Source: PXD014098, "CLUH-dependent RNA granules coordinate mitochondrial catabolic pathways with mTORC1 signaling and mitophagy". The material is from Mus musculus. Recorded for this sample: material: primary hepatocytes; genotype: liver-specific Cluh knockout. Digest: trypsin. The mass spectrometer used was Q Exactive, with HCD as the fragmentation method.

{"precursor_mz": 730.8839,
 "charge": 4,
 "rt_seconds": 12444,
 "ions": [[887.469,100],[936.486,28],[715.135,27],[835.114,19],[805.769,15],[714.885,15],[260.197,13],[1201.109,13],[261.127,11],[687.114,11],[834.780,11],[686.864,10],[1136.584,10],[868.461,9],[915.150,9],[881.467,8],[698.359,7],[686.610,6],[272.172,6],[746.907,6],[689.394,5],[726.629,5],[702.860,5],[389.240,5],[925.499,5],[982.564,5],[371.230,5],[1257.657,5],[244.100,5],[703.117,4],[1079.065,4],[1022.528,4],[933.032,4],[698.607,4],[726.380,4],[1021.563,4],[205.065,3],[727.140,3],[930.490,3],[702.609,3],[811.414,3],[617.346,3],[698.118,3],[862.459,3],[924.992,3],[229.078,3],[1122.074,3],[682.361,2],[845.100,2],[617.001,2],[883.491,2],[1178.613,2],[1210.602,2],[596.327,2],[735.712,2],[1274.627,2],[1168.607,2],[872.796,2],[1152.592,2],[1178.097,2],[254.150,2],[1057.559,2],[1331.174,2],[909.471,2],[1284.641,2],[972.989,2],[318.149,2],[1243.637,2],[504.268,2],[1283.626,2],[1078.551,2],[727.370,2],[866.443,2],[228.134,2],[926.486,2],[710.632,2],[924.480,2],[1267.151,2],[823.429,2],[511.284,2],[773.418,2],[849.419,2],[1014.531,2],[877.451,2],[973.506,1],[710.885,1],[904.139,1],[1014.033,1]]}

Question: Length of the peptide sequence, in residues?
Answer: 26 amino acid residues.

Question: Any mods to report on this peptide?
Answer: Yes. Modification entry: oxidation on M2.

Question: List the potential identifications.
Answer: IM(+15.99)GTSPLQIDRAEDRSIFSAVLDELK, very strong

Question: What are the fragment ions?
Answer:
887.469  y24^3
936.486  y25^3
715.135  precursor-CH4SO^4 13C
835.114  y22^3 13C
805.769  y21^3
714.885  precursor-CH4SO^4
260.197  y2
261.127  b2
834.780  y22^3
868.461  y23^3
698.359  b7-H2O
746.907  y13^2
689.394  y12^2
726.629  precursor-NH3^4
702.860  y25^4 13C
389.240  y3
925.499  y16^2 13C
371.230  y3-H2O
703.117  y25^4 13C2
726.380  precursor-H2O^4
1021.563  y9
205.065  M(+15.99)G internal
702.609  y25^4
617.346  y5
924.992  y16^2
617.001  y16^3
735.712  b20^3
1152.592  b21^2
254.150  b3-CH4SO
1331.174  b24^2
318.149  b3
504.268  y4
511.284  y9^2
773.418  y20^3
973.506  y17-H2O^2